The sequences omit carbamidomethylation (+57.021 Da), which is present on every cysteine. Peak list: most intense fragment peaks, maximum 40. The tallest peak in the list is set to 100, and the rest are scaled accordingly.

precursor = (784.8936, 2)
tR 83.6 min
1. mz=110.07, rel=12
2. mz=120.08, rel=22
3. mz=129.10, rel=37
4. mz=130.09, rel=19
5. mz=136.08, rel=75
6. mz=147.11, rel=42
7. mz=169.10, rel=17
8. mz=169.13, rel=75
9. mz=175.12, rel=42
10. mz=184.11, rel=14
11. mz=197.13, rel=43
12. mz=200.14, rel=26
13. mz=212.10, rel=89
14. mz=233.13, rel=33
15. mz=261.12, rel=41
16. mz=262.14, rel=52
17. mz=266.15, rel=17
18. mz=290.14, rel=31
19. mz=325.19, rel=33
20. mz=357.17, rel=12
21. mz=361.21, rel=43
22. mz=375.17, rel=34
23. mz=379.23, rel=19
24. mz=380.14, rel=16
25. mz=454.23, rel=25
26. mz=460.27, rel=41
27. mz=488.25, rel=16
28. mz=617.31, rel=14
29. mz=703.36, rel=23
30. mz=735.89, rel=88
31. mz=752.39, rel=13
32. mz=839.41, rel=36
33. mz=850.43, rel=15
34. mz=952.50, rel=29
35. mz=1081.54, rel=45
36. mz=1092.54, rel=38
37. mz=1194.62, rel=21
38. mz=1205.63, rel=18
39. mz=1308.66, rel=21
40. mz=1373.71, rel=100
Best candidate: YPNIELSYEVVDK
Certainty: very strong, 99%
Chemical formula: C72H109N15O24 | Mass error: -2.8 ppm | Share of listed intensity explained: 58% | Bond coverage: 11 of 12 | Source protein: U5 small nuclear ribonucleoprotein 200 kDa helicase (SNRNP200, O75643) | Taxon: Homo sapiens | Order not shown by the fragments: Y8-E9
What each peak is:
147.11 → y1
262.14 → y2
361.21 → y3
460.27 → y4
752.39 → y6
839.41 → y7
952.50 → y8
1081.54 → y9
1194.62 → y10
1308.66 → y11
703.36 → y12++
261.12 → b2
375.17 → b3
488.25 → b4
129.10 → y1-H2O
130.09 → y1-NH3
233.13 → a2
184.11 → internal-PN-CO
212.10 → internal-PN
325.19 → internal-PNI
357.17 → internal-NIE
380.14 → internal-SYE
454.23 → internal-PNIE
136.08 → immonium Y

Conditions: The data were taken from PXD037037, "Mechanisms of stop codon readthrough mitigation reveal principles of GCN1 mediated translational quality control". The study's record names Caenorhabditis elegans and Homo sapiens. Proteins were digested with trypsin. Instrument: Q Exactive HF, HCD.